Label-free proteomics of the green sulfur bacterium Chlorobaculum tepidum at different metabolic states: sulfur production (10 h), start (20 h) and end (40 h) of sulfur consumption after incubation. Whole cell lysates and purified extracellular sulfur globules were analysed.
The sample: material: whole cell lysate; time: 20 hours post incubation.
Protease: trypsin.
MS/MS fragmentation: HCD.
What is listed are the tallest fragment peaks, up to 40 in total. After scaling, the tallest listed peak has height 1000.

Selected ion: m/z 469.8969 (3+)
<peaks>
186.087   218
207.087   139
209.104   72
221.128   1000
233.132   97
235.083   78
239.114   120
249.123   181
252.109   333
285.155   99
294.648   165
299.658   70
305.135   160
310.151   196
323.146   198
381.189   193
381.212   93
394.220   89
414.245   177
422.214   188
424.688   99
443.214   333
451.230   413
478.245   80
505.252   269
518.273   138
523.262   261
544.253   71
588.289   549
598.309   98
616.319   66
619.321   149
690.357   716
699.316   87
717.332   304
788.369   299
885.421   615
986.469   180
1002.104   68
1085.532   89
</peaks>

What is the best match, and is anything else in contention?
HNAVTPAEHFER
Probability correct: 99%

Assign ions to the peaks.
186.09 is int(NA) | 235.08 is b2-NH3+ | 252.11 is b2+ | 285.16 is int(NAV) | 294.65 is y4++ | 305.14 is b3-H2O+ | 323.15 is b3+ | 394.22 is a4+ | 422.21 is b4+ | 443.21 is y7++ | 451.23 is y3+ | 505.25 is b5-H2O+ | 523.26 is b5+ | 544.25 is b10-NH3++ | 588.29 is y4+ | 699.32 is y5-H2O+ | 717.33 is y5+ | 788.37 is y6+ | 885.42 is y7+ | 986.47 is y8+ | 1085.53 is y9+

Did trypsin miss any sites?
None were missed.

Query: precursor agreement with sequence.
From the calculated m/z, 469.8970, an error of -0.2 ppm follows.

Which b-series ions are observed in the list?
b2, b3, b4 and b5.